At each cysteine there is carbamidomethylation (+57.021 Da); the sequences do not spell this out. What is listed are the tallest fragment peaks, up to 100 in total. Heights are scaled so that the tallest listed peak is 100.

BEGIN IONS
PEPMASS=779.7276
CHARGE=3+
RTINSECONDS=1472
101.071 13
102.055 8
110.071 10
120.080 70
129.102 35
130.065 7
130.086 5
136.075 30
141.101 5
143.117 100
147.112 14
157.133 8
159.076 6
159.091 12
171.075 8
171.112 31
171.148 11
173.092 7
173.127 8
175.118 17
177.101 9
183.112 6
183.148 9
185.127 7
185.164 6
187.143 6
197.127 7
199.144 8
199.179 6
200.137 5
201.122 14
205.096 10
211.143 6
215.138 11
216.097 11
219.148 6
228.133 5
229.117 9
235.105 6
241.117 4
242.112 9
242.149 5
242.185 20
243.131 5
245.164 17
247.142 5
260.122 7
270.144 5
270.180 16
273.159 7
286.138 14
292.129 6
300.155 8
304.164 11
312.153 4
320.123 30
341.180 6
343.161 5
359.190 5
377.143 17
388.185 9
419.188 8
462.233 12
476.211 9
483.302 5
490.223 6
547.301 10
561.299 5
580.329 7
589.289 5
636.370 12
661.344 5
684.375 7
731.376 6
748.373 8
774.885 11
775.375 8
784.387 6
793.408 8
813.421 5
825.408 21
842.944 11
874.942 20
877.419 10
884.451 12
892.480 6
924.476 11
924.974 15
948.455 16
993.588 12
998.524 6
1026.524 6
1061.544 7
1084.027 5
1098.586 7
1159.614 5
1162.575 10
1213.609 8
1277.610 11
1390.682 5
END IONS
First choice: GIDGFVVTSALDTLAESNPM(ox)RK
ID confidence: very strong, 99%
Mods: oxidation on M20; Formula: C100H165N27O35S; Precursor error: -3.1 ppm; Intensity explained: 57%; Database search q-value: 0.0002; Observed mass: 2336.161 Da; Order taken from the database: G1-I2, P19-R21
Assignments: imm. E (102.055), imm. F (120.080), y1-H2O (129.102), y1-NH3 (130.086), a2 (143.117), y1 (147.112), b2 (171.112), int TSA-H2O (242.112), int TSA (260.122), b3 (286.138), int ALD (300.155), int GFV (304.164), int DGF (320.123), b4 (343.161), int VTSA (359.190), int DGFV (419.188), a5 (462.233), y4-CH4SO (483.302), b5 (490.223), y4 (547.301), a6 (561.299), b6 (589.289), y5 (661.344), y6-CH4SO (684.375), y13++ (731.376), y6 (748.373), y14++ (774.885), y15-CH4SO++ (793.408), y7-CH4SO (813.421), y15++ (825.408), y16-CH4SO++ (842.944), y16++ (874.942), y7 (877.419), y8-CH4SO (884.451), y17-CH4SO++ (892.480), y17++ (924.476), y17++ isotope (924.974), y8 (948.455), y19++ (1026.524), y9 (1061.544), y20++ (1084.027), y10-CH4SO (1098.586), y10 (1162.575), y11-CH4SO (1213.609), y11 (1277.610), y12 (1390.682)

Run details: The enzyme used for digestion was trypsin. The mass spectrometer used was Q Exactive HF, with HCD as the fragmentation method.